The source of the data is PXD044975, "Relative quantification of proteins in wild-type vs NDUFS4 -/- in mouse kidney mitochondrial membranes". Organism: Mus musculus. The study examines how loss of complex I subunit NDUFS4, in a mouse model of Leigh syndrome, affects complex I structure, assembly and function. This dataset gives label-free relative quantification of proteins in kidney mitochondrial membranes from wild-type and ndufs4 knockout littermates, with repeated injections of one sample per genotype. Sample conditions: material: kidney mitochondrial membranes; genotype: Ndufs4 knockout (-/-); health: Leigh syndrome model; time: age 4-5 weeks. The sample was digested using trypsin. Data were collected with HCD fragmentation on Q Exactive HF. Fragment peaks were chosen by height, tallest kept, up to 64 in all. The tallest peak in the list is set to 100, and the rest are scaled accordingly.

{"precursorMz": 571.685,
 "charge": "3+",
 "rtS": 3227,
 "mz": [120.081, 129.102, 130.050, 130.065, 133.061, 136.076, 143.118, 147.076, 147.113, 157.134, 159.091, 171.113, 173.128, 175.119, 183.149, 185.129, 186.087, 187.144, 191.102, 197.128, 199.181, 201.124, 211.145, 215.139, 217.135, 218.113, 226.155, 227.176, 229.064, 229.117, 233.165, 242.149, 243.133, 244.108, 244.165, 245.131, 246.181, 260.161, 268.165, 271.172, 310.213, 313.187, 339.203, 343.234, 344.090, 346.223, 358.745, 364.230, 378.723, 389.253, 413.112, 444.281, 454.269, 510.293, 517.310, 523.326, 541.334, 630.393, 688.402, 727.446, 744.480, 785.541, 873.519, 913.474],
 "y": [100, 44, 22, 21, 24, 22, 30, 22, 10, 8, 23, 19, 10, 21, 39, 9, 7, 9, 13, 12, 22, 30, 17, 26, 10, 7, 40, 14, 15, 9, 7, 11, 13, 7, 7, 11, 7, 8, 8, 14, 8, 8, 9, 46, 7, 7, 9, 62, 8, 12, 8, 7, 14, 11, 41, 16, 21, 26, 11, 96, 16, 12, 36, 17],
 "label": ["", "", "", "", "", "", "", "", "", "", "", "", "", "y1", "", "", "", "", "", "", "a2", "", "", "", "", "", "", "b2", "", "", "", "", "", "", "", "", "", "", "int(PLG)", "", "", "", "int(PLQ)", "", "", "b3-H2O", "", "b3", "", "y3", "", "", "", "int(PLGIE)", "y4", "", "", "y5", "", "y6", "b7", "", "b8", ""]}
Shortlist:
1. LLHPLGIELPLQTLR (prob. 99%)
Calculated mass: 1712.0349 Da
Bonds covered: 9 of 14
Source protein: Peroxisomal sarcosine oxidase (Pipox, Q9D826)
Position in protein: 209-223
Observed mass: 1712.033 Da
Order not fixed by the main ion series: P4-I7, T13-L14
Probably co-isolated: IGKLEGWELFPTPKV, 3+, precursor 571.99. Ions: b2 171.113 | y2 246.181 | y3 343.234 | y4 444.281 | b5 541.334 | y6 688.402 | b8 913.474